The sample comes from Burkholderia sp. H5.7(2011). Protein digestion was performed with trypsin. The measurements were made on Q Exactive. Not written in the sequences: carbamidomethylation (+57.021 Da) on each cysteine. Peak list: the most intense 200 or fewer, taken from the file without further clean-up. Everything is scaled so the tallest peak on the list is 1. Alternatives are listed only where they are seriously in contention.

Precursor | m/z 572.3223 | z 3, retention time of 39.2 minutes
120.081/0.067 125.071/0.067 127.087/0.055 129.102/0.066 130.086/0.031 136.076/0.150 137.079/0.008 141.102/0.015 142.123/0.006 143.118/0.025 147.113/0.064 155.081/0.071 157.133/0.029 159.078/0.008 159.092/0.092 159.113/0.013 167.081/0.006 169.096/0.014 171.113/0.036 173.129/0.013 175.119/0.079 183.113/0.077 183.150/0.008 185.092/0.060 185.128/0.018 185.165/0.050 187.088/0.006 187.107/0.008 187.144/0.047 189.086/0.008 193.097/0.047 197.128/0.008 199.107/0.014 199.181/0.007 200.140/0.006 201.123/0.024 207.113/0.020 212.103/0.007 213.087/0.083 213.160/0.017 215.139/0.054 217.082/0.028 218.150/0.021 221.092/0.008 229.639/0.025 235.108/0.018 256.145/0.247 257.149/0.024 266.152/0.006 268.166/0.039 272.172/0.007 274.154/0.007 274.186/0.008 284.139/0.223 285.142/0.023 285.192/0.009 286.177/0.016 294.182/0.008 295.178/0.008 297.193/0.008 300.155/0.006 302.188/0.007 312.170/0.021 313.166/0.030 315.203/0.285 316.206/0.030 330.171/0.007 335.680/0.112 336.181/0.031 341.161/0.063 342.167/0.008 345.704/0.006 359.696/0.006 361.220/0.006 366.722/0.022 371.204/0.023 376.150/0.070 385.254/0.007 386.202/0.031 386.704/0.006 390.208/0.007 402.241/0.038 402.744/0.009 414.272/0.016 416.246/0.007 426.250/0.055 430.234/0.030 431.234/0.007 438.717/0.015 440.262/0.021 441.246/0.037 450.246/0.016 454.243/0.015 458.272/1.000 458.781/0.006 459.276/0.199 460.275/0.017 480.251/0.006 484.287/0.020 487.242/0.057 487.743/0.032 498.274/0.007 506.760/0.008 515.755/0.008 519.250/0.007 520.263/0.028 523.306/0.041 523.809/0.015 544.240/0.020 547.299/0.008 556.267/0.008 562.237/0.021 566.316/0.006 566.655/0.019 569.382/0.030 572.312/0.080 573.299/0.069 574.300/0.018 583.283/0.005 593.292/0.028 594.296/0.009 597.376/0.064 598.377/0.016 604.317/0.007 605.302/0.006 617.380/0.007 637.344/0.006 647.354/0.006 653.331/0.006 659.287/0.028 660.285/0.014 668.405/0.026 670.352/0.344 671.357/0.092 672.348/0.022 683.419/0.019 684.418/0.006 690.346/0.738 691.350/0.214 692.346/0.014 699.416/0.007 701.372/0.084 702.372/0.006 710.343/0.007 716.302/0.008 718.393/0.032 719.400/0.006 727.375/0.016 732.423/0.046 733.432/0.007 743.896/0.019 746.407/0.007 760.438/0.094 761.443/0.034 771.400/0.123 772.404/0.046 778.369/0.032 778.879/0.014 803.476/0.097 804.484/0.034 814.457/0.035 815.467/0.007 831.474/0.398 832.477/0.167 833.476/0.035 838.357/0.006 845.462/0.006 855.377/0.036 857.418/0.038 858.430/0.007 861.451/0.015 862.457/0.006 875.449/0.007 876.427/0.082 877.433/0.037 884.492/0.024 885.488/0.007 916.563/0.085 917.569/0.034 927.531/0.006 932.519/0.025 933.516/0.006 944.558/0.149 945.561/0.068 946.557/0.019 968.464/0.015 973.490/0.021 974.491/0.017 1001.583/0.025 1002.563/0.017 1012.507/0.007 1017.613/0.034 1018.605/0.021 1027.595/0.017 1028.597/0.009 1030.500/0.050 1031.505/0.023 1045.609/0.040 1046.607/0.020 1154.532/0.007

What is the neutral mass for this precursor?
With 1.00728 as the proton mass, (m/z − 1.00728) × 3 = 1713.945 Da.

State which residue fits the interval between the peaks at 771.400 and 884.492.
For a gap of 113.092, the match is leucine or isoleucine (L/I), with residue mass 113.084.

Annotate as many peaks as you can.
136.076: immonium Y, 137.079: immonium Y M+1, 157.133: int(AI-CO), 167.081: int(PS-H2O), 175.119: y1, 185.092: int(PS), 185.128: int(AI), 187.107: a2, 187.144: int(IT-CO), 197.128: int(IT-H2O), 199.107: int(TP), 207.113: int(YA-CO), 213.087: int(PD), 215.139: int(IT), 229.639: y4 2+, 235.108: int(YA), 274.186: y2, 286.177: int(AIT), 335.680: y6 2+, 336.181: y6 2+ M+1, 361.220: y3, 371.204: b3, 386.202: y7 2+, 386.704: y7 2+ M+1, 440.262: y4-H2O, 441.246: y4-NH3, 458.272: y4, 459.276: y4 M+1, 460.275: y4 M+2, 484.287: b4, 523.306: b9 2+, 523.809: b9 2+ M+1, 556.267: y5-NH3, 566.316: precursor-H2O 3+, 569.382: a5, 597.376: b5, 598.377: b5 M+1, 653.331: y6-NH3, 670.352: y6, 671.357: y6 M+1, 760.438: b6, 761.443: b6 M+1, 771.400: y7, 772.404: y7 M+1, 803.476: a7, 804.484: a7 M+1, 831.474: b7, 832.477: b7 M+1, 833.476: b7 M+2, 884.492: y8, 885.488: y8 M+1, 916.563: a8, 917.569: a8 M+1, 927.531: b8-NH3, 944.558: b8, 945.561: b8 M+1, 946.557: b8 M+2, 1017.613: a9, 1027.595: b9-H2O, 1028.597: b9-H2O M+1, 1045.609: b9, 1046.607: b9 M+1

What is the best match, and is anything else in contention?
VDRLIYAITPDPSVR (confident, 99%)
Probably mixed in: LGPWPYDPAK, 2+, precursor 572.30. Ions: 147.113: y1, 171.113: b2, 218.150: y2, 268.166: b3, 315.203: y3, 454.243: b4, 593.292: y5, 690.346: y6, 876.427: y7, 1030.500: y9